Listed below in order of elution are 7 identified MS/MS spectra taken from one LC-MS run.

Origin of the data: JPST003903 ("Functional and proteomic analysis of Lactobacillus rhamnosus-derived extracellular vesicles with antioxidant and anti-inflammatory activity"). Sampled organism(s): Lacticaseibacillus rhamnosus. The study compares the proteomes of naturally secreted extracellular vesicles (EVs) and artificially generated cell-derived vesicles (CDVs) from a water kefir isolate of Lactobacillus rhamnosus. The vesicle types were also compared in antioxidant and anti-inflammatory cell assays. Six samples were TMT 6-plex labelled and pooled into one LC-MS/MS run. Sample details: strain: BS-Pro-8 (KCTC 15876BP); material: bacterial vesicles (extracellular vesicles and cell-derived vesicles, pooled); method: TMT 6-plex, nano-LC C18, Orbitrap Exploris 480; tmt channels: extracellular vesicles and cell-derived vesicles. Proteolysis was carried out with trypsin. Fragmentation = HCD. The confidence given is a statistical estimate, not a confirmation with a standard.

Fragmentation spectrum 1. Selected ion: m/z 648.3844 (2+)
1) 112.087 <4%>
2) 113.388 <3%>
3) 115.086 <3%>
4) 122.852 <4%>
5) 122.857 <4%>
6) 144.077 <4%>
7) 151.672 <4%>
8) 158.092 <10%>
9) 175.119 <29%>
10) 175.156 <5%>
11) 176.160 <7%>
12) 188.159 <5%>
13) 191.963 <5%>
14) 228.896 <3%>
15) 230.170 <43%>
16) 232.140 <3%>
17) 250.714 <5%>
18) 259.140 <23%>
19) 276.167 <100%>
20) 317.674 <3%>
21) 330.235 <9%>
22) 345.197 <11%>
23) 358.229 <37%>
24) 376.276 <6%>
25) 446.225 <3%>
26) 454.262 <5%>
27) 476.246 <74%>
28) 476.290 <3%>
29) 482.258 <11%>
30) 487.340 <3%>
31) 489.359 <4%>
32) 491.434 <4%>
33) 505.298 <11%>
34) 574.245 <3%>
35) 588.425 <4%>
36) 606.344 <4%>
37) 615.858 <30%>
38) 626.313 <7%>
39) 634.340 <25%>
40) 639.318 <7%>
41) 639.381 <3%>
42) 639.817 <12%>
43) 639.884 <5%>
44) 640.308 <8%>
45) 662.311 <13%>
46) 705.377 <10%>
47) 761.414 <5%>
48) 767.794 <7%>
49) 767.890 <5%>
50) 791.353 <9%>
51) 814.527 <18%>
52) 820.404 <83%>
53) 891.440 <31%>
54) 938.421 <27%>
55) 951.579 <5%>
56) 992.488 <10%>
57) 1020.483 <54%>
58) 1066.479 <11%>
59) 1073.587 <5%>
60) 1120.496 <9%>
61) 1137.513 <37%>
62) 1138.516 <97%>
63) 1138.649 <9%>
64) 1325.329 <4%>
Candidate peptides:
1. (+229.16)-DHPEVLK(+229.16) | 0.90
Modified residues: a TMT 6/10/11-plex tag on the N-terminus and a TMT 6/10/11-plex tag on K7
Molecular formula: C53[13C]8H100N12[15N]2O16
Intensity explained: 12%
Cleavages seen: 5 of 6
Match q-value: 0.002
Observed mass: 1294.754 Da
Explained peaks:
m/z 230.170: tag ion
m/z 345.197: b1
m/z 376.276: y1
m/z 454.262: a2
m/z 476.290: y6++
m/z 482.258: b2
m/z 489.359: y2
m/z 588.425: y3
m/z 639.381: p-H2O++
m/z 639.884: p-NH3++
m/z 814.527: y5
m/z 951.579: y6
Probable co-eluting peptide: (+229.16)-QFEADAETR (2+), giving y1 175.119, y2 276.167, y4 476.246, b2 505.298, b3 634.340, y6 662.311, b4 705.377, y7 791.353, b5 820.404, b6 891.440, y8 938.421, b7 1020.483

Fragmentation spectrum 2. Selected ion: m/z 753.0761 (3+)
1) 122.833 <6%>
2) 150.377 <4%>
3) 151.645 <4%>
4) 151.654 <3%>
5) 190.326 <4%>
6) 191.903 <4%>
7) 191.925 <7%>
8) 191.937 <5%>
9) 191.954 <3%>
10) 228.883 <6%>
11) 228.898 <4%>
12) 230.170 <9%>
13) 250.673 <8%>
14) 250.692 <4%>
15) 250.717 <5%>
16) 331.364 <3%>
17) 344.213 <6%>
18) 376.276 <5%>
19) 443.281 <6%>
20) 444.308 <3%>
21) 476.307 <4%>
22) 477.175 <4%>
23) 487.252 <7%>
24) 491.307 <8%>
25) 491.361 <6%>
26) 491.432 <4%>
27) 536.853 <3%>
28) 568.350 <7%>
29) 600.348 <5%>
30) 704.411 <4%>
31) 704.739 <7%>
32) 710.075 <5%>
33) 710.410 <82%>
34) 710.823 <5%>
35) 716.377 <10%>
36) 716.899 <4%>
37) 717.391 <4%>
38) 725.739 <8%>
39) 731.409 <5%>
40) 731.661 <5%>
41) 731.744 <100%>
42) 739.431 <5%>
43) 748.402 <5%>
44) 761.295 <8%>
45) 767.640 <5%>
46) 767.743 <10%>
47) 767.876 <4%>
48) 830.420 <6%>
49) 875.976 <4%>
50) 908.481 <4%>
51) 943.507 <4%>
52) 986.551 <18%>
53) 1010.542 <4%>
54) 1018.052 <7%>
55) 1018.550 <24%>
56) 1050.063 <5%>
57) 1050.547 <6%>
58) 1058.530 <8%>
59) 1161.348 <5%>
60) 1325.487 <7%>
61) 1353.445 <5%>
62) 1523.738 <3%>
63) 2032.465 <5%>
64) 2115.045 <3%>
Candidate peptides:
1. (+229.16)-NVGTDNIDM(+15.99)TAM(+15.99)K(+229.16)K(+229.16) | 0.90
Modified residues: a TMT 6/10/11-plex tag on the N-terminus, oxidation on M9, oxidation on M12, a TMT 6/10/11-plex tag on K13 and a TMT 6/10/11-plex tag on K14
Molecular formula: C86[13C]12H168N21[15N]3O31S2
Intensity explained: 32%
Cleavages seen: 8 of 13
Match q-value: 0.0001
Observed mass: 2256.206 Da
Explained peaks:
m/z 230.170: tag ion
m/z 344.213: b1
m/z 376.276: y1
m/z 443.281: b2
m/z 444.308: y4-CH4SO++
m/z 476.307: y4++
m/z 568.350: y6-CH4SO++
m/z 600.348: y6++
m/z 716.377: b5
m/z 731.744: p-CH4SO+++
m/z 830.420: b6
m/z 943.507: b7
m/z 1058.530: b8

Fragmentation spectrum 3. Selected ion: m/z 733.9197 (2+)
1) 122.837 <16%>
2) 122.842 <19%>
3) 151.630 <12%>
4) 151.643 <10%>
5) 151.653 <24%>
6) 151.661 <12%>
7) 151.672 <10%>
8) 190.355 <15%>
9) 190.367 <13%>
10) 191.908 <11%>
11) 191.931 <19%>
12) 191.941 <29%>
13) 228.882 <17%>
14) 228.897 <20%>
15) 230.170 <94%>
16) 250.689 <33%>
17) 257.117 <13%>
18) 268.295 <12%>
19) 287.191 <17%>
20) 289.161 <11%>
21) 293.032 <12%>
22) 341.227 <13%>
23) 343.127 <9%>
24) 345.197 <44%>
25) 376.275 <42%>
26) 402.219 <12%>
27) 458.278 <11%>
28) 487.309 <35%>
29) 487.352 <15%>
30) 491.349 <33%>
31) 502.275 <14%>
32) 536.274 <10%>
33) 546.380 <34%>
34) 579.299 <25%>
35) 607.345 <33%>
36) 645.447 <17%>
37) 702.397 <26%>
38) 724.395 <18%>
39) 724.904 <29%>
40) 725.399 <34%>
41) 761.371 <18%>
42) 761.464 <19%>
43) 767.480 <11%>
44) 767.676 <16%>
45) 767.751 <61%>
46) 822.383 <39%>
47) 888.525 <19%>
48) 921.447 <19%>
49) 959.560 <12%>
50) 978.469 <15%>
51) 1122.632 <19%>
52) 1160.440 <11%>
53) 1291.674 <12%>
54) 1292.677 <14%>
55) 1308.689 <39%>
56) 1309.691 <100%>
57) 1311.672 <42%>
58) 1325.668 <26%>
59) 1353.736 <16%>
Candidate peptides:
1. (+229.16)-DYANEVGLK(+229.16) | 0.99
Modified residues: a TMT 6/10/11-plex tag on the N-terminus and a TMT 6/10/11-plex tag on K9
Molecular formula: C60[13C]8H109N13[15N]2O20
Intensity explained: 32%
Cleavages seen: 7 of 8
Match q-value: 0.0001
Observed mass: 1465.825 Da
Explained peaks:
m/z 230.170: tag ion
m/z 345.197: b1
m/z 376.275: y1
m/z 546.380: y3
m/z 579.299: b3
m/z 645.447: y4
m/z 724.904: p-H2O++
m/z 725.399: p-NH3++
m/z 822.383: b5
m/z 888.525: y6
m/z 921.447: b6
m/z 959.560: y7
m/z 978.469: b7
m/z 1122.632: y8

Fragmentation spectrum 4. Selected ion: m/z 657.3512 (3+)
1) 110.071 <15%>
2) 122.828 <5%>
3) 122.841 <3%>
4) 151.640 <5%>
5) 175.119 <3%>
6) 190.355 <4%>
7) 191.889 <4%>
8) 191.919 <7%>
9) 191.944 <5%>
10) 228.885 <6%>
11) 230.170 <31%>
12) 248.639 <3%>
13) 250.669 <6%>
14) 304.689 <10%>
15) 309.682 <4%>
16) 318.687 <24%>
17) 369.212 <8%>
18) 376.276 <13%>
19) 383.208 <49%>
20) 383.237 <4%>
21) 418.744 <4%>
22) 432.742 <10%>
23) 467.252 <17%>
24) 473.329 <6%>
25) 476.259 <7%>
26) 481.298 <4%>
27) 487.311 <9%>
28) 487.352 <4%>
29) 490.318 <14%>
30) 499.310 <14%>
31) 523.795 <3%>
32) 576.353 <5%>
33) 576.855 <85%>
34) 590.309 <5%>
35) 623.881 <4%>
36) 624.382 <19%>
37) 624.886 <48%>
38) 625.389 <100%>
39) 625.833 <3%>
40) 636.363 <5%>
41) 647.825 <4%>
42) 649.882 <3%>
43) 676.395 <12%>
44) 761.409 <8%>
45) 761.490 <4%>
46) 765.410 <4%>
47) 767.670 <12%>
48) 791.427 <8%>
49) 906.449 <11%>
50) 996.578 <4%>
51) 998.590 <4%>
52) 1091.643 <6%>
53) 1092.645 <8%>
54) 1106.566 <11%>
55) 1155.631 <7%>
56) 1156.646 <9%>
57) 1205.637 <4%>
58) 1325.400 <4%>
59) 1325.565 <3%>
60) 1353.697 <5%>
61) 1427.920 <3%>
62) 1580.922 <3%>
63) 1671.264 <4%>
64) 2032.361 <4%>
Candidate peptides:
1. (+229.16)-APTHEVSLDDWNK(+229.16) | 0.98
Modified residues: a TMT 6/10/11-plex tag on the N-terminus and a TMT 6/10/11-plex tag on K13
Molecular formula: C82[13C]8H138N20[15N]2O27
Intensity explained: 37%
Cleavages seen: 10 of 12
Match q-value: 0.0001
Observed mass: 1969.032 Da
Explained peaks:
m/z 110.071: immonium H
m/z 230.170: tag ion
m/z 309.682: b4-H2O++
m/z 318.687: b4++
m/z 376.276: y1
m/z 383.208: b5++
m/z 432.742: b6++
m/z 467.252: b7-H2O++
m/z 476.259: b7++
m/z 481.298: b3-H2O
m/z 490.318: y2
m/z 499.310: b3
m/z 523.795: b8-H2O++
m/z 590.309: b9++
m/z 636.363: b4
m/z 647.825: b10++
m/z 676.395: y3
m/z 765.410: b5
m/z 791.427: y4
m/z 906.449: y5
m/z 1106.566: y7
m/z 1205.637: y8

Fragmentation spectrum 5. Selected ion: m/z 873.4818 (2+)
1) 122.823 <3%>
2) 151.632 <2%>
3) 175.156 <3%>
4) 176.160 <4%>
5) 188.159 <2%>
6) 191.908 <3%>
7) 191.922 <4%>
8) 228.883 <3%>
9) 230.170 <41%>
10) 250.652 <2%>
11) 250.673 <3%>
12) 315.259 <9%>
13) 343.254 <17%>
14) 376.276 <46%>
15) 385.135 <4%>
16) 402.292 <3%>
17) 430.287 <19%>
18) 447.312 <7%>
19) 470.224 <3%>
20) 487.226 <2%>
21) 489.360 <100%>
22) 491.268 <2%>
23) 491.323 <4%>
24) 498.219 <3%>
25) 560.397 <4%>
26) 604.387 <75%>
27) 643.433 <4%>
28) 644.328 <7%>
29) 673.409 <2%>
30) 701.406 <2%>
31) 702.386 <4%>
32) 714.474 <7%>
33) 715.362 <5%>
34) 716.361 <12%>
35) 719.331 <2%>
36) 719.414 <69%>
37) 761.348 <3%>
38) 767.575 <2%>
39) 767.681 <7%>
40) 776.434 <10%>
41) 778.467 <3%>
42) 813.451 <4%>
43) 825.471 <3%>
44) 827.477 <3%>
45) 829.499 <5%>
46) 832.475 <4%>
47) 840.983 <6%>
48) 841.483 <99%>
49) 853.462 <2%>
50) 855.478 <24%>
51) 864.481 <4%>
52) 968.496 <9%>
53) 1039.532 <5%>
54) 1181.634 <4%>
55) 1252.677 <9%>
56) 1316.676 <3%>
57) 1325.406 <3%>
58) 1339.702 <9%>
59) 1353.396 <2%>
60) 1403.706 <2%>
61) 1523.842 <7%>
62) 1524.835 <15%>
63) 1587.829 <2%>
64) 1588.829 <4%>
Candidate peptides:
1. (+229.16)-ISPYYDAM(+15.99)IAK(+229.16) | 0.99
Modified residues: a TMT 6/10/11-plex tag on the N-terminus, oxidation on M8 and a TMT 6/10/11-plex tag on K11
Molecular formula: C75[13C]8H130N14[15N]2O22S
Intensity explained: 42%
Cleavages seen: 8 of 10
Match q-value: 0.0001
Observed mass: 1744.949 Da
Explained peaks:
m/z 230.170: tag ion
m/z 315.259: a1
m/z 343.254: b1
m/z 376.276: y1
m/z 402.292: a2
m/z 430.287: b2
m/z 447.312: y2
m/z 560.397: y3
m/z 643.433: y4-CH4SO
m/z 714.474: y5-CH4SO
m/z 778.467: y5
m/z 825.471: a5
m/z 829.499: y6-CH4SO
m/z 841.483: p-CH4SO++
m/z 853.462: b5
m/z 864.481: p-H2O++
m/z 968.496: b6
m/z 1039.532: b7
m/z 1252.677: y9-CH4SO
m/z 1316.676: y9
m/z 1339.702: y10-CH4SO
m/z 1403.706: y10

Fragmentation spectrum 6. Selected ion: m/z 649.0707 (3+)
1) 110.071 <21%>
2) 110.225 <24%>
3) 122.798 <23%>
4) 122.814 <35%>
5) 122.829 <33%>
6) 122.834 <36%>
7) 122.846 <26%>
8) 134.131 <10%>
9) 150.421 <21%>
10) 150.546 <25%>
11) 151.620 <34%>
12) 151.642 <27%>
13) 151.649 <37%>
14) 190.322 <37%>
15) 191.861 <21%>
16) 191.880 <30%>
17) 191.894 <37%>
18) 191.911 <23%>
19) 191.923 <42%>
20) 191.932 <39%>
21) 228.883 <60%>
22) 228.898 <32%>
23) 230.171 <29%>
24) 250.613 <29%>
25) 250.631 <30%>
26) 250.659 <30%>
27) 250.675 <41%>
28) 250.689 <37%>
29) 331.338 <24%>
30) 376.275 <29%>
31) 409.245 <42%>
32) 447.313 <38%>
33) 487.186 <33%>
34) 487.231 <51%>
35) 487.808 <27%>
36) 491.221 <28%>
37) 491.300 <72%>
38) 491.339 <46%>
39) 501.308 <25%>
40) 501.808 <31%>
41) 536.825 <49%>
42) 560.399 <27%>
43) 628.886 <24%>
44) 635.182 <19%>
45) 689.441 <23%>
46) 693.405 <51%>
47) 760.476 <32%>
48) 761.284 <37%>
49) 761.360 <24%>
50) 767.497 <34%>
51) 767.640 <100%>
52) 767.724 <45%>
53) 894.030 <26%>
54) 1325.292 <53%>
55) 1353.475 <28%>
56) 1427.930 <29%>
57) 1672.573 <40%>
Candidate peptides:
1. (+229.16)-DK(+229.16)DAIALAELAK(+229.16) | 0.99
Modified residues: a TMT 6/10/11-plex tag on the N-terminus, a TMT 6/10/11-plex tag on K2 and a TMT 6/10/11-plex tag on K12
Molecular formula: C79[13C]12H156N17[15N]3O25
Intensity explained: 20%
Cleavages seen: 8 of 11
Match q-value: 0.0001
Observed mass: 1944.190 Da
Explained peaks:
m/z 230.171: tag ion
m/z 376.275: y1
m/z 409.245: b3++
m/z 447.313: y2
m/z 501.308: b5++
m/z 501.808: b5++ M+1
m/z 536.825: b6++
m/z 560.399: y3
m/z 628.886: b8++
m/z 689.441: y4
m/z 693.405: b9++
m/z 760.476: y5

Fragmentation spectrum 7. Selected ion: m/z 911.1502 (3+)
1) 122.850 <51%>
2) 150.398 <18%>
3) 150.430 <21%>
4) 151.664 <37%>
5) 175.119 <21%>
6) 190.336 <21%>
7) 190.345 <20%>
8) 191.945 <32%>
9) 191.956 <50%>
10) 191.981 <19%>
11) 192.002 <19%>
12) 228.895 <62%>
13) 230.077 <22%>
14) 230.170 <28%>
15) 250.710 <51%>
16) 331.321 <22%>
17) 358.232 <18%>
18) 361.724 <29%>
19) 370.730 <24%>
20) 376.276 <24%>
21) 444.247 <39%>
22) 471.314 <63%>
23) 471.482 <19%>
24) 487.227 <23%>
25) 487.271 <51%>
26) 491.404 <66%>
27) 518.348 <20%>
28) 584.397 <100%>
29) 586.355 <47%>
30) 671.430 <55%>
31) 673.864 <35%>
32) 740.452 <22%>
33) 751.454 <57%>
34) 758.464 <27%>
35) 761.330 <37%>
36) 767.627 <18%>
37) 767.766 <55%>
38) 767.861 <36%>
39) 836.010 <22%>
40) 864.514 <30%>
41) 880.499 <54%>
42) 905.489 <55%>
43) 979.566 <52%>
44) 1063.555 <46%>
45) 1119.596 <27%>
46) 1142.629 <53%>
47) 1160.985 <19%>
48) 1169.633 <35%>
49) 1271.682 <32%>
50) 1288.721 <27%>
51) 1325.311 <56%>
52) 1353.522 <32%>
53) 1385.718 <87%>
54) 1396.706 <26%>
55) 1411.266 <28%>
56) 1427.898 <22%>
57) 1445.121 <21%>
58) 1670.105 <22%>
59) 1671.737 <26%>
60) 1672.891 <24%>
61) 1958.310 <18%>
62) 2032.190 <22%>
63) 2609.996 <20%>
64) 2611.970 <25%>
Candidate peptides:
1. (+229.16)-GAIISSM(+15.99)VDNINEYVEHINLVR | 0.99
Modified residues: a TMT 6/10/11-plex tag on the N-terminus and oxidation on M7
Molecular formula: C116[13C]4H196N31[15N]O38S
Intensity explained: 35%
Cleavages seen: 14 of 21
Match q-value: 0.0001
Observed mass: 2730.429 Da
Explained peaks:
m/z 175.119: y1
m/z 230.170: tag ion
m/z 358.232: b2
m/z 471.314: b3
m/z 584.397: b4
m/z 671.430: b5
m/z 740.452: b6-H2O
m/z 751.454: y6
m/z 758.464: b6
m/z 880.499: y7
m/z 905.489: b7
m/z 979.566: y8
m/z 1119.596: b9
m/z 1142.629: y9
m/z 1169.633: b10-CH4SO
m/z 1271.682: y10
m/z 1385.718: y11